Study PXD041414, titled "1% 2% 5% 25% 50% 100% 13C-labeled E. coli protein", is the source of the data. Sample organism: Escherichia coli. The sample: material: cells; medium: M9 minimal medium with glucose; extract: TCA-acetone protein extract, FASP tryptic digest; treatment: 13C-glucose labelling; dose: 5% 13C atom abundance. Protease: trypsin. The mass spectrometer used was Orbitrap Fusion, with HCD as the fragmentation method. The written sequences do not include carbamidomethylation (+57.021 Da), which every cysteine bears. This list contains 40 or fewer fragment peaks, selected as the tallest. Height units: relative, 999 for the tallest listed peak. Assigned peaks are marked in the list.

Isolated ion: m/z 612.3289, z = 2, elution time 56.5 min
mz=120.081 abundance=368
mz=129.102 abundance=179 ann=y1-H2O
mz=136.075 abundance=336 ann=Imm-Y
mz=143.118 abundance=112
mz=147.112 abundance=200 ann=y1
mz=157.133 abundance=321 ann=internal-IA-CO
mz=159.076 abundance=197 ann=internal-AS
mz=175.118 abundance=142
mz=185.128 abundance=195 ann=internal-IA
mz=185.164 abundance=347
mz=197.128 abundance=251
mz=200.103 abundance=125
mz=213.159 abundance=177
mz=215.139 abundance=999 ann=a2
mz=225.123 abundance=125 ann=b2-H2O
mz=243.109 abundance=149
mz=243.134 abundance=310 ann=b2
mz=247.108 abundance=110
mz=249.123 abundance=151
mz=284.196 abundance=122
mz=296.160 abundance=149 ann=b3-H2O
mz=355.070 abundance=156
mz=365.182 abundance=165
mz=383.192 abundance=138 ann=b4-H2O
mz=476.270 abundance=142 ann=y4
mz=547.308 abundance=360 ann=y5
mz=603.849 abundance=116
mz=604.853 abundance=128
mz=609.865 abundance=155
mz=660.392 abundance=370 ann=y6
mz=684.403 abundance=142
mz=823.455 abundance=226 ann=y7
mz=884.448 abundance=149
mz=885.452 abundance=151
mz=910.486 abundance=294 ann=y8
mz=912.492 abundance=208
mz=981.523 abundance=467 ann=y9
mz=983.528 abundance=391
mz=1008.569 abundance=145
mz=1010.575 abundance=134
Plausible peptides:
1. EIASYLASELK (confidence 99%)
Theoretical neutral mass: 1222.6445 Da; Share of listed intensity explained: 55%; Bond coverage: 7 of 10; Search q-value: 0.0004; Residues the ladder does not order: E1-I2, S8-L10